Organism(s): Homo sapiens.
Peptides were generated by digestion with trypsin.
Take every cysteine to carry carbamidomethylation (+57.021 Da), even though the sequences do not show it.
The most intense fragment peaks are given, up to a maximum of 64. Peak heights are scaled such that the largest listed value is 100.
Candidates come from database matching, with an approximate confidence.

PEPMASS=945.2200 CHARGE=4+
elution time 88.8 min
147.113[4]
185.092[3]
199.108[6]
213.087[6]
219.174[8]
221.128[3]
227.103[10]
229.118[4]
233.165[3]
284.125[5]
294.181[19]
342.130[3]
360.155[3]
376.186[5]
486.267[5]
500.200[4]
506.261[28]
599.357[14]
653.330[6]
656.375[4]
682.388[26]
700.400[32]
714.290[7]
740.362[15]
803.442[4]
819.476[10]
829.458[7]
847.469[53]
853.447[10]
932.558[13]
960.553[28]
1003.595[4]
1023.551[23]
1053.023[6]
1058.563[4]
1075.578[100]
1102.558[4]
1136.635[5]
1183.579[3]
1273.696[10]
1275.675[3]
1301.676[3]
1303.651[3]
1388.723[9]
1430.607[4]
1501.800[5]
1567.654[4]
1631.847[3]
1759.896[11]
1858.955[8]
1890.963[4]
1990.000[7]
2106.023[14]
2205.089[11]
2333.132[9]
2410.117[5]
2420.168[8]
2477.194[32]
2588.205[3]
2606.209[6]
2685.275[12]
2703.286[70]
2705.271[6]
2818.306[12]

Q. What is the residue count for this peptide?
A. It has 33 residues.

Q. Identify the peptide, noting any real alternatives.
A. RETVLTFIDPEGSEVDMVEEIDHIGIISFPDFK
Confidence: 99%
Runners-up: n/a

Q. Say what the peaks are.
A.
mz,ion
1075.578,b9
2703.286,y24
847.469,b7
2477.194,y22
700.400,b6
506.261,y4
960.553,b8
682.388,b6-H2O
1023.551,y9
294.181,y2
740.362,y6
599.357,b5
932.558,a8
2818.306,y25
2685.275,y24-H2O
1759.896,y15
819.476,a7
227.103,int PE
1273.696,y11
853.447,y7
1388.723,y12
2333.132,y20
1858.955,y16
2420.168,y21
829.458,b7-H2O
1990.000,y17
199.108,int PE-CO
213.087,int DP
1053.023,y18²⁺
653.330,y5
284.125,int PEG
376.186,int FID
486.267,b4
1501.800,y13
1136.635,y10
1102.558,y19²⁺
229.118,int ID
500.200,int PEGSE
147.113,y1
185.092,int DP-CO
360.155,int FPD
342.130,int DPE
2588.205,y23-H2O
1301.676,b11

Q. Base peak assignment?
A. At m/z 1075.578 the ion is b9, which denotes the first 9 residues (RETVLTFID), charge 1+.